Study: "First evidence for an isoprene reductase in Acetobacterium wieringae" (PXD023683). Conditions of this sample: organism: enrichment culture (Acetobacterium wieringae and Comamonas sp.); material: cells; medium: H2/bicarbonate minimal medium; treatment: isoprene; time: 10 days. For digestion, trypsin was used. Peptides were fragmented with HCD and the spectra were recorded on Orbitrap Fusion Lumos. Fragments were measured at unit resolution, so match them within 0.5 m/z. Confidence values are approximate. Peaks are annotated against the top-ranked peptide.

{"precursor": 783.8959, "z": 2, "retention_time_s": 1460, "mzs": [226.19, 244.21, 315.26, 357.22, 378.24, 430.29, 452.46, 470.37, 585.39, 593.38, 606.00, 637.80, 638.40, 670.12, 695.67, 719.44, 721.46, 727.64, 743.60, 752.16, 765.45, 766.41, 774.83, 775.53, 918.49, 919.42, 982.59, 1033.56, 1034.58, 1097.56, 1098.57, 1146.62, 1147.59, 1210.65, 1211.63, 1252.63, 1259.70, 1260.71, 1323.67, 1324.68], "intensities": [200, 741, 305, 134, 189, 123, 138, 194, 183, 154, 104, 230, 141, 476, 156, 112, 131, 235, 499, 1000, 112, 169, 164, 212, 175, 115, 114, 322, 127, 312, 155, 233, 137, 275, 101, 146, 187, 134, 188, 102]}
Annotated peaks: y2-H2O 226.19, y2 244.21, y3 315.26, b3 357.22, y4 430.29, b4-H2O 452.46, b4 470.37, b5 585.39, y5 593.38, y10++ 606.00, y11++ 670.12, y6 721.46, y12++ 727.64, prec-H2O++ 774.83, y8 982.59, y9 1097.56, y9 isotope 1098.57, y10 1210.65, y10 isotope 1211.63, b10 1252.63, b11 1323.67, b11 isotope 1324.68
Sequence: LDKLDNM(ox)KYDAPK
Conf.: firm, 99%
Elemental formula: C68H111N17O23S
Intensity explained: 52%